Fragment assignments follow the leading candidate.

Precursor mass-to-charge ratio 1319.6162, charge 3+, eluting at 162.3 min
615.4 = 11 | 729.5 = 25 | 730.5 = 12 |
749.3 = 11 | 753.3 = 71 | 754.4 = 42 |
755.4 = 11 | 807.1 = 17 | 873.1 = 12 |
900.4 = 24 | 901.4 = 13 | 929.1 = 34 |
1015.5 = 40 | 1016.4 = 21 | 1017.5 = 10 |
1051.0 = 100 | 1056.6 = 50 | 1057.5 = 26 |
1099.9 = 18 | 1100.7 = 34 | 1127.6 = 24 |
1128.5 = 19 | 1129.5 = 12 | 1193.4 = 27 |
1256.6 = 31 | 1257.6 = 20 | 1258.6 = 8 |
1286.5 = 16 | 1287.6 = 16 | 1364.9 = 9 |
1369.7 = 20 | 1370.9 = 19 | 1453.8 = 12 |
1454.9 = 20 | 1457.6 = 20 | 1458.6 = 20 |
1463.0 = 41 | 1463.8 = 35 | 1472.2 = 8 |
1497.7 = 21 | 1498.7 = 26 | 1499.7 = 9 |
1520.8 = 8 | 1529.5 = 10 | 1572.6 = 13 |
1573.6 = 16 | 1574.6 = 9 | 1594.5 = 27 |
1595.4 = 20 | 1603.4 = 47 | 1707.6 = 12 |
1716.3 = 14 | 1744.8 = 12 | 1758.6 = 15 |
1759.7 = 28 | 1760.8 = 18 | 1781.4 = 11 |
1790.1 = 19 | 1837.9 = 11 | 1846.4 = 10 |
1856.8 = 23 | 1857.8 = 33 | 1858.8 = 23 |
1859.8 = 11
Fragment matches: 615.4 b4, 729.5 b5, 730.5 b5 isotope, 753.3 y6, 754.4 y6 isotope, 807.1 b13++, 900.4 y7, 901.4 y7 isotope, 929.1 b15++, 1015.5 y8, 1016.4 y8 isotope, 1056.6 b8, 1057.5 b8 isotope, 1099.9 b18++, 1127.6 b9, 1128.5 y9, 1129.5 y9 isotope, 1256.6 b10, 1257.6 b10 isotope, 1286.5 y11, 1364.9 b24++, 1369.7 b11, 1457.6 y13, 1458.6 y13 isotope, 1463.0 b26-H2O++, 1472.2 b26++, 1497.7 b12, 1529.5 b27++, 1572.6 y14, 1716.3 b30++, 1758.6 y16, 1856.8 b15, 1857.8 y17, 1858.8 y17 isotope
Peptide candidates: {"[+229.1629]-SLGQNPTEAELQDMINEVDADGNGTIDFPEFLTM[+15.9949]": "secure"}
Modified residues: a TMT 6/10/11-plex tag on the N-terminus and oxidation on M34; Calculated monoisotopic mass: 3955.8182 Da; Error: +2.2 ppm; Taxon: Homo sapiens; Precursor neutral mass: 3955.827 Da

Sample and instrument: Taxon: Homo sapiens. Sample details: fraction: 17. Enzyme: trypsin. Instrument used: Orbitrap Fusion Lumos. Fragmentation used: CID. Fragment tolerance: 0.5 m/z.